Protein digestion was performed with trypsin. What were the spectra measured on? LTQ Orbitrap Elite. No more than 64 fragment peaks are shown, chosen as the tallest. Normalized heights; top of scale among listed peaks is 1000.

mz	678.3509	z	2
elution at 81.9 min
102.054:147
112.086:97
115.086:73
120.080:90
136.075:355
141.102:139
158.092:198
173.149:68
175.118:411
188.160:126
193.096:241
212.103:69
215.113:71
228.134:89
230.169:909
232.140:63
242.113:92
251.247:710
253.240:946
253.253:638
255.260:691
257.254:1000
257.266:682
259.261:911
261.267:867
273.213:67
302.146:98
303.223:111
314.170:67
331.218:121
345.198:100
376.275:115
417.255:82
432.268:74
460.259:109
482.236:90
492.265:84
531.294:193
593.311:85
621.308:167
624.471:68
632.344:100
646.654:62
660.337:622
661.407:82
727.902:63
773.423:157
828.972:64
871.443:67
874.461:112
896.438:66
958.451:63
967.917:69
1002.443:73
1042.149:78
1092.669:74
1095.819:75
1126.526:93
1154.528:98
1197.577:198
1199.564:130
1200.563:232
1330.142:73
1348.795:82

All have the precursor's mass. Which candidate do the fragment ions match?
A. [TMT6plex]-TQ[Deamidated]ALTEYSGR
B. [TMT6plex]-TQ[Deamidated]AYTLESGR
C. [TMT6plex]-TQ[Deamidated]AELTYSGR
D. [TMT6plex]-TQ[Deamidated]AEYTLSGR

C fits best. Matching the b and y ions to the spectrum gives 8 for A, 6 for B, 10 for C and 7 for D.

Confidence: 99%
Identified fragments:
230.169 intact tag
660.337 b4+
175.118 y1+
136.075 immonium Y
158.092 y1-NH3+
531.294 b3+
773.423 b5+
102.054 immonium E
331.218 b1+
874.461 b6+
303.223 a1+
460.259 b2+
632.344 a4+
302.146 y3-NH3+
112.086 immonium R-NH3
482.236 y4+
432.268 a2+
215.113 y2-NH3+
314.170 int AEL
896.438 y8+
232.140 y2+